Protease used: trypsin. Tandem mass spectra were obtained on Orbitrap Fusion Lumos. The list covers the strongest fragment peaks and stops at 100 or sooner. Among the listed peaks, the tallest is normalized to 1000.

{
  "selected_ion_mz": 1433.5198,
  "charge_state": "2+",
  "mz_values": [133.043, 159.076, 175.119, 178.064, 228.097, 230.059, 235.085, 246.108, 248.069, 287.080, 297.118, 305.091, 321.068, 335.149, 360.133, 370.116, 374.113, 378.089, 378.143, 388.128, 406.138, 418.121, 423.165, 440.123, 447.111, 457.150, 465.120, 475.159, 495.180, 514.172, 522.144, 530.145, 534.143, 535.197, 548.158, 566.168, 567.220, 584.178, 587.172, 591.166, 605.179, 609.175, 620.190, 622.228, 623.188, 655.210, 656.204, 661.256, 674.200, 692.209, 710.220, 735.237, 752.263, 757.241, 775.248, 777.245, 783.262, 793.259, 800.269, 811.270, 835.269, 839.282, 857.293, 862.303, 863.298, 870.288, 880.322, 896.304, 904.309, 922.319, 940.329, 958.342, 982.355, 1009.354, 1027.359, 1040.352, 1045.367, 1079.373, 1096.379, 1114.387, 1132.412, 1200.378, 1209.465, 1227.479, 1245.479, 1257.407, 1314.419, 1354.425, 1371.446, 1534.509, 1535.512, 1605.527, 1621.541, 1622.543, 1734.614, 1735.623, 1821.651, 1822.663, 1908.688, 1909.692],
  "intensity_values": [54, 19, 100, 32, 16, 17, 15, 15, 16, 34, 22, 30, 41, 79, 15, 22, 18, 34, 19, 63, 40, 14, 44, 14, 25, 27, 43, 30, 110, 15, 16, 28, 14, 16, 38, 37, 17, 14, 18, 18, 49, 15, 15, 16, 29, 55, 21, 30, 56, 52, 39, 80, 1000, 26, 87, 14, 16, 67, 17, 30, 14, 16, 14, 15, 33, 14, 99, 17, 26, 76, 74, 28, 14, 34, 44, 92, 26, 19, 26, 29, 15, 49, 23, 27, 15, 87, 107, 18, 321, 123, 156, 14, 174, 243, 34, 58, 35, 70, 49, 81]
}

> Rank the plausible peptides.
TGSC(+57.02)C(+57.02)GSTFSSLSYGGGC(+57.02)C(+57.02)QPC(+57.02)C(+57.02)C(+57.02)R (0.99)

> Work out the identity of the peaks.
y1 175.12 | y2 335.15 | y3 495.18 | y4 655.21 | y5 752.26 | y6 880.32 | y7 1040.35 | y8 1200.38 | y9 1257.41 | y10 1314.42 | y11 1371.45 | y12 1534.51 | y13 1621.54 | y14 1734.61 | y15 1821.65 | y16 1908.69 | b2 159.08 | b3 246.11 | b4 406.14 | b5 566.17 | b6 623.19 | b7 710.22 | b8 811.27 | b9 958.34 | b10 1045.37 | b11 1132.41 | b12 1245.48 | y5-NH3 735.24 | y6-NH3 863.30 | y11-NH3 1354.43 | b3-H2O 228.10 | b4-H2O 388.13 | b5-H2O 548.16 | b6-H2O 605.18 | b7-H2O 692.21 | b8-H2O 793.26 | b9-H2O 940.33 | b10-H2O 1027.36 | b11-H2O 1114.39 | b12-H2O 1227.48 | a4 378.14 | int. SC(+57.02)-H2O 230.06 | int. SC(+57.02) 248.07 | int. GSC(+57.02)-H2O 287.08 | int. GSC(+57.02) 305.09 | int. C(+57.02)C(+57.02) 321.07 | int. C(+57.02)C(+57.02)G 378.09 | int. PC(+57.02)C(+57.02) 418.12 | int. GSC(+57.02)C(+57.02) 465.12 | imm. C(cam) 133.04 | y12 iso1 1535.51 | y13 iso1 1622.54 | y14 iso1 1735.62 | y15 iso1 1822.66 | y16 iso1 1909.69

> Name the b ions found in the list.
b2, b3, b4, b5, b6, b7, b8, b9, b10, b11 and b12.

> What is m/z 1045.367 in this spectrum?
m/z 1045.367 represents b10, namely the first 10 residues (TGSCCGSTFS), charge 1+.

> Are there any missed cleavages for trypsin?
Zero missed sites.